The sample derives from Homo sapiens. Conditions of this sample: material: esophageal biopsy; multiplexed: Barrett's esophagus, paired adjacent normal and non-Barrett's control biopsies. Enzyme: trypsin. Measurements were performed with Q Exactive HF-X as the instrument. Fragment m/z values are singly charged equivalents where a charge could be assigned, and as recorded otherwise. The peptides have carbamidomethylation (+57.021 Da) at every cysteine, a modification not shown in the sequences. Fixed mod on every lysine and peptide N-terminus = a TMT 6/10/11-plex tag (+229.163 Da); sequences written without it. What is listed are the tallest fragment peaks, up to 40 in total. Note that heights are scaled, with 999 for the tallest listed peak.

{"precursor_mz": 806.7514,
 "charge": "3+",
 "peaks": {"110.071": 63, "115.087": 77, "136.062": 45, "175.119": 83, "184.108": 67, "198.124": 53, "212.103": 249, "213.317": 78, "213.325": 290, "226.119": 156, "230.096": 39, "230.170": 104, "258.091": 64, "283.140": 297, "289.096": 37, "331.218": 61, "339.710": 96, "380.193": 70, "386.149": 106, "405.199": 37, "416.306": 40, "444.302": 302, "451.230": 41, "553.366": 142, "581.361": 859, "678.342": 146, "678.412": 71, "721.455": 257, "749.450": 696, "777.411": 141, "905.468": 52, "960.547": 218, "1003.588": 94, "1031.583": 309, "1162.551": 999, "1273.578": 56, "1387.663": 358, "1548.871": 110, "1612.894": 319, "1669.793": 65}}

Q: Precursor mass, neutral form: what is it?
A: Take the m/z, subtract 1.00728, multiply what remains by 3, and you get 2417.232 Da.

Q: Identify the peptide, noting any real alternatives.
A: TLHPAPNAPQPCQVSSLSER (confidence 99%)

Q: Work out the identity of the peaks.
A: {"110.071": "immonium H", "175.119": "y1", "184.108": "int. PN-CO", "198.124": "int. PQ-CO", "212.103": "int. PN", "226.119": "int. PQ", "230.096": "int. PC-CO", "230.170": "intact tag", "258.091": "int. PC", "283.140": "int. APN", "289.096": "int. CQ", "331.218": "b1", "339.710": "b4 2+", "380.193": "int. PAPN", "386.149": "int. QPC", "416.306": "a2", "444.302": "b2", "451.230": "int. PAPNA", "553.366": "a3", "581.361": "b3", "678.342": "y6", "678.412": "b4", "721.455": "a5", "749.450": "b5", "777.411": "y7", "905.468": "y8", "960.547": "b7", "1003.588": "a8", "1031.583": "b8", "1162.551": "y10", "1273.578": "y11-NH3", "1387.663": "y12", "1669.793": "y15"}

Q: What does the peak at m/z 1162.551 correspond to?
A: The ion y10 gives the peak at m/z 1162.551; it corresponds to the last 10 residues (PCQVSSLSER), charge 1+.

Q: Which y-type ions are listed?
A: y1, y6, y7, y8, y10, y12 and y15.